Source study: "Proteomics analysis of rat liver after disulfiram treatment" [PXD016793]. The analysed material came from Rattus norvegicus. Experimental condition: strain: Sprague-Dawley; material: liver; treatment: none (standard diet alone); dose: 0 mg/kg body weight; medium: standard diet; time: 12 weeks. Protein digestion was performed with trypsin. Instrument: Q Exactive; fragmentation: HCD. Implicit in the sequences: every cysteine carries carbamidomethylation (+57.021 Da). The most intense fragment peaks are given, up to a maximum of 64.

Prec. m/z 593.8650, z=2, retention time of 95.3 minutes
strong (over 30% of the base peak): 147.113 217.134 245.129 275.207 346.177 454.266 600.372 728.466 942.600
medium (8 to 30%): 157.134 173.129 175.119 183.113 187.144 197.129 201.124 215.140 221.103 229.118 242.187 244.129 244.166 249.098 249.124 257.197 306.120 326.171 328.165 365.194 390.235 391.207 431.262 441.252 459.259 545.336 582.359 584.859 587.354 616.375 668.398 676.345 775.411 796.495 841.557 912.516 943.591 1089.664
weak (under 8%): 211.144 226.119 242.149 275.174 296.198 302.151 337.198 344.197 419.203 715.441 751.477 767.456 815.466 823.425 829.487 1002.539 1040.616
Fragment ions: y1 147.113 | internal TI-CO 187.144 | internal TI-H2O 197.129 | internal LD-CO 201.124 | internal PL 211.144 | internal TI 215.140 | a2 217.134 | internal LD 229.118 | internal IK 242.187 | internal DK 244.129 | b2 245.129 | internal FT 249.124 | y2-H2O 257.197 | y2 275.207 | internal PLD 326.171 | b3-H2O 328.165 | b3 346.177 | y3 390.235 | a4 431.262 | b4-H2O 441.252 | internal KPLD 454.266 | b4 459.259 | y9++ 545.336 | y5-H2O 582.359 | precursor-H2O++ 584.859 | b5 587.354 | y5 600.372 | y6 728.466 | y7 841.557 | b8 912.516 | y8 942.600 | b9 1040.616 | y9 1089.664
Peptide: PFTIKPLDKK (0.99)
Molecular formula: C57H95N13O14; Precursor mass error: +2.8 ppm; Bond coverage: 8 of 9; Taxon: Rattus norvegicus; Precursor neutral mass: 1185.715 Da; Cleavage: one end was not made by the enzyme; Order taken from the database: P6-L7